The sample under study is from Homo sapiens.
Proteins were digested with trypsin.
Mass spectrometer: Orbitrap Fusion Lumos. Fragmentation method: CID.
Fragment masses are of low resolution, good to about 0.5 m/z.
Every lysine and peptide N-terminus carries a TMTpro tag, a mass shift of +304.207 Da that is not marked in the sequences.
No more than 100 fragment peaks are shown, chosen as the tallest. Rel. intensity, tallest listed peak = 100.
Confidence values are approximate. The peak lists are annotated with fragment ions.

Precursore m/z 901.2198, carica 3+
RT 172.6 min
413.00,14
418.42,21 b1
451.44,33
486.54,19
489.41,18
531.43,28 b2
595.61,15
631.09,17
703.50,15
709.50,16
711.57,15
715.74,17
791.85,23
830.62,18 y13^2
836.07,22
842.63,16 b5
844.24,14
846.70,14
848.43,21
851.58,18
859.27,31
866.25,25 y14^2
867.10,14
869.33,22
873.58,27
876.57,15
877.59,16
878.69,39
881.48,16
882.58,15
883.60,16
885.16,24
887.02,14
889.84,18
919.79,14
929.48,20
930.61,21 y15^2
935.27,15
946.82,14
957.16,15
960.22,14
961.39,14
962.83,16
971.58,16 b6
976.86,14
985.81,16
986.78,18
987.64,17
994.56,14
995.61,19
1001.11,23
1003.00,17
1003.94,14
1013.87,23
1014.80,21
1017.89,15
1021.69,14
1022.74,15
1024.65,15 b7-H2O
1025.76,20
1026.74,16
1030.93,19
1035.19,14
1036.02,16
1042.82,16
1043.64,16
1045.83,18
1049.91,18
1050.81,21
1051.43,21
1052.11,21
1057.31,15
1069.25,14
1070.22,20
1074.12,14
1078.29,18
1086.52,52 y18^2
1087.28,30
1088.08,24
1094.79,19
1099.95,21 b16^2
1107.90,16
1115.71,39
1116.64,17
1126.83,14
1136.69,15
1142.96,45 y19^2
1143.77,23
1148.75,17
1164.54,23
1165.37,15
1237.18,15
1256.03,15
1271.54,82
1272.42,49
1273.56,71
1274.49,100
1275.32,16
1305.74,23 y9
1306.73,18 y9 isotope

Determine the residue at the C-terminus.
R = arginine.

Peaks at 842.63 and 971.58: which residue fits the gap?
Observed 128.95, residue mass 129.04, matched to glutamate (E).

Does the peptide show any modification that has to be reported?
No, none.

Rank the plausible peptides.
ILPTLEAVAALGNKVVESLR (confident, 99%)

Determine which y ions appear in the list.
y9, y13, y14, y15, y18 and y19.